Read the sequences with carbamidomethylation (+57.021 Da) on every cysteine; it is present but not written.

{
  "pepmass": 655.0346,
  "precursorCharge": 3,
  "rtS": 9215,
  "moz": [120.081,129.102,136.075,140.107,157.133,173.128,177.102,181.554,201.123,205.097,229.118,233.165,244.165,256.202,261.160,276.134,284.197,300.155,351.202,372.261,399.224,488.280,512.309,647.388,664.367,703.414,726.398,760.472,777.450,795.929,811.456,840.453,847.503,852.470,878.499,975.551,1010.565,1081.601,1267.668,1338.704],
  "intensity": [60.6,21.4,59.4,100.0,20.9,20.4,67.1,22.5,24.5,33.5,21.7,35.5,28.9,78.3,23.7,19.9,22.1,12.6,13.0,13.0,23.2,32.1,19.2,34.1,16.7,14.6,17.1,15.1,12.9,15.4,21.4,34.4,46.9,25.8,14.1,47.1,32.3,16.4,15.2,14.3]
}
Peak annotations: 244.165 y2 | 372.261 y3 | 647.388 y5 | 760.472 y6 | 847.503 y7 | 1010.565 y8 | 1081.601 y9 | 1267.668 y11 | 1338.704 y12 | 726.398 y13^2 | 840.453 y15^2 | 284.197 b2 | 399.224 b3 | 512.309 b4 | 811.456 b7 | 129.102 y1-H2O | 157.133 a1 | 256.202 a2 | 173.128 int. SI-CO | 201.123 int. SI | 229.118 int. DI | 233.165 int. IF-CO | 261.160 int. IF | 276.134 int. FQ | 300.155 int. IAD | 120.081 imm F | 136.075 imm Y
Peptide call: K(+56.03)VDIIADAAYSIFQKPK (0.90)
Monoisotopic mass: 1962.0826 Da
Error: -0.3 ppm
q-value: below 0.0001
Protein's organism: Homo sapiens
Precursor neutral mass: 1962.082 Da

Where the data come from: The study covers Escherichia coli and Homo sapiens. Live, formaldehyde-fixed or fixed+permeabilized A549 cells labeled with 1 mM NHS ester for 30 min, Tris-quenched, formaldehyde reversed by boiling, SP3 cleanup, trypsin digest, C18 ZipTip; nanoLC C18 50 cm, Orbitrap Eclipse DDA stepped HCD. Enzyme used for proteolysis: trypsin. Which instrument and fragmentation? Orbitrap Eclipse and HCD.